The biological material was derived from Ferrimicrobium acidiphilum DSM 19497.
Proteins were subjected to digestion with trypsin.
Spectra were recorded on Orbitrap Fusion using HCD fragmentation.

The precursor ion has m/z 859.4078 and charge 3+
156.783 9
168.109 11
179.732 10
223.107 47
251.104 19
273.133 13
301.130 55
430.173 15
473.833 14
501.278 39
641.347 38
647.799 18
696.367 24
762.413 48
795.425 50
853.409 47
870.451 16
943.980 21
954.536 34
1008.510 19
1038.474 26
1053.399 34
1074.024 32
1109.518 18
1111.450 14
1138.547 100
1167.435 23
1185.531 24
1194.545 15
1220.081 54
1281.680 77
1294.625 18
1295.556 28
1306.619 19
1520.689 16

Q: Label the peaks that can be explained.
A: y(5) 501.28, y(9) 954.54, y(12) 1281.68, y(12)^2+ 641.35, y(15)^2+ 762.41, y(17)^2+ 870.45, y(18)^2+ 943.98, y(19)^2+ 1008.51, y(20)^2+ 1074.02, y(21)^2+ 1138.55, y(22)^2+ 1220.08, b(2) 301.13, b(3) 430.17, b(8) 1053.40, b(10) 1167.44, b(18)^2+ 1038.47, a(2) 273.13, prec-18^3+ 853.41

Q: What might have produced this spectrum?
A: HYEMEFTDGGKPTEPLKDTGPAR (high, 99%)

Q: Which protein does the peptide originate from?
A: DNA topoisomerase (ATP-hydrolyzing) (gyrBR, A0A0D8FW09), residues 144 to 166.

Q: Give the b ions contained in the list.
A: b2, b3, b8, b10 and b18.

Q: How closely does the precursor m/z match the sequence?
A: That is an error of +0.1 ppm, since the calculated m/z is 859.4077.

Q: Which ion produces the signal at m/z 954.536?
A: That's y(9) at m/z 954.536, in other words the last 9 residues (PLKDTGPAR), charge 1+.